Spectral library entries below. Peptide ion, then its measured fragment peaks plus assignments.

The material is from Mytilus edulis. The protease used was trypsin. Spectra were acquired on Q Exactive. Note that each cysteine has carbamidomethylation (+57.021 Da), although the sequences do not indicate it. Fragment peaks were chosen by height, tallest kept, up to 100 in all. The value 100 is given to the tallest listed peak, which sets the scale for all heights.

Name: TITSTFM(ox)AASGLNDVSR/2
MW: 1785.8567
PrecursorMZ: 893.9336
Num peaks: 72
129.10 13
136.07 7
147.11 3
155.08 2
159.09 3
171.07 6
175.12 18 y1
187.14 63 a2
192.14 2
197.13 5 b2-H2O
201.12 5
213.09 3
214.08 6
215.14 34 b2
219.08 3 internal-M(ox)A
226.12 3
228.13 4 internal-LN
230.08 4 internal-ND
244.16 4
247.11 3
254.11 4
254.15 3
260.44 3
261.12 3
262.15 14 y2
272.12 13
295.11 5 internal-FM(ox)
298.17 7 b3-H2O
316.19 7 b3
318.14 4
355.16 4
361.22 29 y3
366.14 4 internal-FM(ox)A
367.19 4
385.20 5 b4-H2O
389.18 15
433.20 5
450.23 4
468.24 4
476.25 4 y4
489.25 6
509.23 4
549.98 3
573.26 4 y5-NH3
590.28 16 y5
600.26 4
628.34 6
642.29 4 y12^2+
703.37 6 y6
744.37 4
747.36 13
754.86 5
760.39 38 y7
830.10 4
830.40 5 y8-NH3
839.39 4
847.42 81 y8
888.42 4
918.46 74 y9
989.50 100 y10
1003.97 4
1072.54 44 y11-CH4SO
1136.52 34 y11
1219.60 48 y12-CH4SO
1283.60 26 y12
1320.64 14 y13-CH4SO
1321.63 5
1384.64 6 y13
1407.66 23
1471.68 15 y14
1508.72 23 y15-CH4SO
1572.73 8 y15
Confidence in the match: secure

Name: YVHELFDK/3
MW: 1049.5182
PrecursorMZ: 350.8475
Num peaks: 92
84.04 8 immonium E-H2O
84.08 44 immonium K-NH3
86.10 77 immonium L/I
88.04 4 immonium D
91.05 16
97.06 1
101.11 3 immonium K
102.06 8 immonium E
103.05 4
110.07 43 immonium H
119.05 21
120.08 100 immonium F
129.10 30 y1-H2O
130.09 27 y1-NH3
136.08 94 immonium Y
138.07 3
143.12 1
147.04 10
147.11 36 y1
157.13 5
164.12 3
166.06 14
175.12 4
186.12 3
197.13 6
199.18 6
200.14 1
209.14 9 internal-VH-CO
211.15 1
214.12 4
215.14 5 internal-EL-CO
219.15 4
220.11 8
226.12 4
227.17 1
228.13 5
235.14 3 a2
237.13 26 internal-VH
239.11 4 internal-HE-CO
243.13 4 internal-EL
244.13 3 y2-H2O
244.17 6
245.11 3 y2-NH3
249.10 3 internal-HE-H2O
257.14 1
260.20 5
262.14 19 y2
267.11 11 internal-HE
283.14 1
285.13 5
288.20 3
307.67 2
310.18 4
327.20 6
327.68 4
328.18 4
331.20 2
336.20 5
362.18 6 internal-HEL-H2O
366.18 10 internal-VHE
376.69 3
380.19 5 internal-HEL
382.19 2 b3-H2O
384.20 3
385.70 1 y6-H2O^2+
394.70 24 y6^2+
400.20 8 b3
401.29 7
409.21 11 y3
418.23 2
444.23 3 y7^2+
451.26 1
457.24 1
473.31 5
479.26 3 internal-VHEL
484.22 2
512.21 2
516.31 7
517.30 4
518.30 4
522.29 4 y4
527.26 2 internal-HELF
529.24 3 b4
586.39 8
587.34 9
606.27 2
633.32 4 y5-H2O
642.29 4
651.33 10 y5
654.36 2
655.36 2
788.40 3 y6
Confidence in the match: secure

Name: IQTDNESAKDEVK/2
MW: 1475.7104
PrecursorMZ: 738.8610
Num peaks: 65
114.75 3
120.08 6
126.05 3
129.10 37 y1-H2O
130.09 15 y1-NH3
131.12 30
136.07 6
147.11 24 y1
158.09 3
173.13 4
175.12 6
186.12 4
197.13 4
201.12 4
204.13 7
207.11 4
225.12 18 b2-NH3
230.08 3 internal-DN
242.15 38 b2
244.09 4
246.18 21 y2
261.16 6
275.21 5
289.79 3
307.14 5
314.10 4
345.14 5
357.21 5 y3-H2O
364.19 6
365.19 7
367.20 6
375.22 5 y3
427.98 3
454.23 19
468.16 4
490.25 13 y4
538.30 4
553.30 6
582.44 4
630.31 5
673.31 4 y12-H2O^2+
673.81 26 y12-NH3^2+
674.35 5
679.25 5
689.38 7 y6
690.36 5
707.38 100
709.26 7
721.35 12
730.34 4 prec-NH3^2+
767.41 3
776.41 16 y7
859.10 4
861.35 5
887.44 4 y8-H2O
905.45 6 y8
990.40 5
1019.49 21 y9
1020.48 5
1089.46 4
1134.52 19 y10
1135.54 5
1218.53 6 y11-NH3
1235.57 64 y11
1429.36 4
Confidence in the match: secure

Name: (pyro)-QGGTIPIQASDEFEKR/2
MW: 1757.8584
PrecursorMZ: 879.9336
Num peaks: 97
129.10 8
130.06 1
130.09 1
131.08 2 internal-GT-CO
136.07 6
141.07 1 a2
147.11 3
155.08 1
159.08 1 internal-GT
159.09 7
165.73 1
169.10 1
169.13 1
175.12 12 y1
178.87 1
183.15 16 internal-IP-CO
186.12 1
187.09 1
187.11 3
190.05 1
199.11 2
199.18 16
211.14 7 internal-IP
212.10 1
214.12 2
221.87 1
226.12 2
227.10 7
227.17 11
228.13 2
248.00 1
266.60 1
281.12 2
282.18 2
299.13 7 a4
303.21 9 y2
304.16 6
309.12 25 b4-H2O
315.20 1
327.13 27 b4
328.19 2
339.20 9 internal-PIQ
341.22 7
342.20 21
394.21 13
410.24 2 internal-PIQA
412.22 7 a5
413.27 3
422.20 7 b5-H2O
440.21 3 b5
484.67 2
518.27 3
521.92 2
546.26 2 y9-H2O^2+
546.75 4 y9-NH3^2+
555.26 3 y9^2+
579.32 2 y4
611.81 3 y10^2+
612.30 3
629.32 20
646.32 14
659.36 2
660.33 27 y11^2+
705.35 2
708.37 15 y5
761.35 6
801.37 3
823.39 6 y6
875.39 11
900.44 7
902.44 2
910.42 15 y7
911.43 6
981.46 26 y8
991.46 6
1004.43 21
1009.52 2
1010.51 2
1059.55 2
1091.50 6 y9-H2O
1092.50 11 y9-NH3
1109.51 28 y9
1113.55 3
1115.48 3
1116.46 3
1133.47 30
1172.58 3
1173.58 3
1222.60 10 y10
1233.58 2
1301.63 2
1302.61 9
1319.65 100 y11
1339.72 8
1418.62 7
1516.63 3
1533.65 20
Confidence in the match: secure

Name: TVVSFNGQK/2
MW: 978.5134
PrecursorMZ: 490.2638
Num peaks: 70
70.07 10
72.08 1
72.08 22 immonium V
74.06 12 a1
84.04 6 immonium Q-NH3
84.08 6 immonium K-NH3
86.10 14
101.07 15 immonium Q
102.06 2
110.07 7
120.08 11 immonium F
128.11 5
129.10 10 y1-H2O
130.09 3 y1-NH3
136.08 4
147.11 5 y1
155.12 2
158.09 2 internal-GQ-CO
167.08 1
169.13 2
171.08 1
171.15 2
173.13 100 a2
175.12 10
183.11 1 b2-H2O
185.09 5
186.09 1 internal-GQ
187.11 2 internal-VS
197.13 1
201.12 28 b2
202.08 2
207.11 3
213.09 3
227.07 1
246.13 1
249.09 6
257.16 1 y2-H2O
258.14 1 y2-NH3
259.07 2
277.08 3
288.20 1
332.19 8 y3
340.15 1
364.12 1
375.23 7
376.23 1
408.22 2
412.18 1
421.72 4
429.21 3 y4-NH3
440.19 3
446.23 6 y4
458.25 4
472.29 2
486.27 3
503.29 7
576.28 1 y5-NH3
593.30 7 y5
616.37 7
663.31 3 y6-NH3
667.30 1
680.34 18 y6
685.40 2
703.41 16
761.39 3 y7-H2O
762.38 4 y7-NH3
779.40 32 y7
782.33 3
832.45 3
842.44 7
Confidence in the match: secure